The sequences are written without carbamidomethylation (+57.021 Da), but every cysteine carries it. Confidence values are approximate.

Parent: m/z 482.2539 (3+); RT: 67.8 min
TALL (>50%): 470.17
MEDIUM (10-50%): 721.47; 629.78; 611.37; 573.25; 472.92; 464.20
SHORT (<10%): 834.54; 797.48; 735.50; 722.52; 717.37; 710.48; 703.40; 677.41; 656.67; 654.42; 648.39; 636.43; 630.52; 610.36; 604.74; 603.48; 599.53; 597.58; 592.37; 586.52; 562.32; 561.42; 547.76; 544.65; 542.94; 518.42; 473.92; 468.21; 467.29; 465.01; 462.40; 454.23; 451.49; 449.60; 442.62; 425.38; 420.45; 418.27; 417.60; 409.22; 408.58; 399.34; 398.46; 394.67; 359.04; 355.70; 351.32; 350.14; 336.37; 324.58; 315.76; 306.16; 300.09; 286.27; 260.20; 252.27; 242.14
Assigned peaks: y2 +PK(+8) 252.27, y5 +MEV 611.37, y6 +V 710.48, y7 +S 797.48, y7^2 399.34, b4 561.42, b5 +S 648.39, b6 +S 735.50, b7 +V 834.54, y4-18 462.40, b4 iso1 562.32
Candidate: K(+8)FNYSSVMEVPK(+8)
Match confidence: 99%
Molecular formula: C53[13C]12H101N11[15N]4O19S
Monoisotopic mass: 1443.7403 Da
Precursor error: -0.3 ppm
Backbone bonds with an ion: 5 of 11
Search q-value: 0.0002
Protein: Large ribosomal subunit protein uL5 (rplE, A6QJ80)
Organism: Staphylococcus aureus
Observed mass: 1443.740 Da

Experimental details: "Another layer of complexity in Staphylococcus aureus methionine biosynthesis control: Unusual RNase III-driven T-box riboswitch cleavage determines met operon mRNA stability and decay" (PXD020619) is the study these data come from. Organism of origin: Staphylococcus aureus subsp. aureus str. Newman. The protease used was trypsin. Precursors were fragmented using CID. Expect fragment mass errors of up to 0.5 m/z.